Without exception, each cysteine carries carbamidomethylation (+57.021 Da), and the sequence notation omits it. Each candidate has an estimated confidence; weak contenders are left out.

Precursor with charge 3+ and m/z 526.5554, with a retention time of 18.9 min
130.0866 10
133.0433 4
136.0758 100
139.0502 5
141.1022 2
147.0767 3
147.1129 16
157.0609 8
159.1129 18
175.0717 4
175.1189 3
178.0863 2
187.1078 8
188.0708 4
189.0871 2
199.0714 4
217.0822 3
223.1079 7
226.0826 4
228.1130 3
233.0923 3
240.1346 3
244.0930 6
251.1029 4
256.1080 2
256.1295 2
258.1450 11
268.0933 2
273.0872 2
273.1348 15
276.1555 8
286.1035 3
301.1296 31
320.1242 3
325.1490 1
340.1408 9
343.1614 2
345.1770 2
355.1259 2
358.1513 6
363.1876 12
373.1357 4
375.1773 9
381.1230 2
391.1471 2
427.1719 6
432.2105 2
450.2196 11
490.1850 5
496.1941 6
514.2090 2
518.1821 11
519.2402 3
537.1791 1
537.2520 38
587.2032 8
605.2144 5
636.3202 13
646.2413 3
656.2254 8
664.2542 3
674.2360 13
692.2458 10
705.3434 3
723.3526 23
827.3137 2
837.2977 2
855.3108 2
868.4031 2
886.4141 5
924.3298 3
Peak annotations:
130.09 → y1-NH3
133.04 → Imm-C(cam)
136.08 → Imm-Y
147.08 → SS-CO internal
147.11 → y1
157.06 → SS-H2O internal
159.11 → SV-CO internal
175.07 → SS internal
187.11 → SV internal
189.09 → SE-CO internal
199.07 → SE-H2O internal
217.08 → SE internal
223.11 → SY-CO internal
233.09 → SY-H2O internal
251.10 → SY internal
258.15 → y2-H2O
273.13 → a2
276.16 → y2
301.13 → b2
340.14 → b3-H2O
345.18 → y3-H2O
358.15 → b3
363.19 → y3
381.12 → YGC internal
391.15 → SSSE internal
432.21 → y4-H2O
450.22 → y4
490.19 → a4
518.18 → b4
519.24 → y5-H2O
537.25 → y5
587.20 → b5-H2O
605.21 → b5
636.32 → y6
664.25 → a6
674.24 → b6-H2O
692.25 → b6
705.34 → y7-H2O
723.35 → y7
827.31 → a7
837.30 → b7-H2O
855.31 → b7
868.40 → y8-H2O
886.41 → y8
924.33 → b8-H2O
Peptide: HYGCSSYSVSSSEK (firm)
PTMs: only the fixed ones; Elemental formula: C65H96N18O26S; Error: -1.3 ppm; Backbone bonds with an ion: 12 of 13; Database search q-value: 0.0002; Source protein: Cathepsin B (CTSB, A0A3Q2LB56); Protein's organism: Equus caballus; Observed mass: 1576.644 Da

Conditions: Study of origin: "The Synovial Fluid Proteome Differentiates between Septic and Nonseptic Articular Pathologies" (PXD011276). Source organism: Equus caballus. Recorded for this sample: material: synovial fluid; health: healthy; collection: post mortem, abattoir; extract: ProteoMiner low-abundance protein enrichment, on-bead tryptic digest. Peptides were generated by digestion with trypsin. Spectrometer: Q Exactive.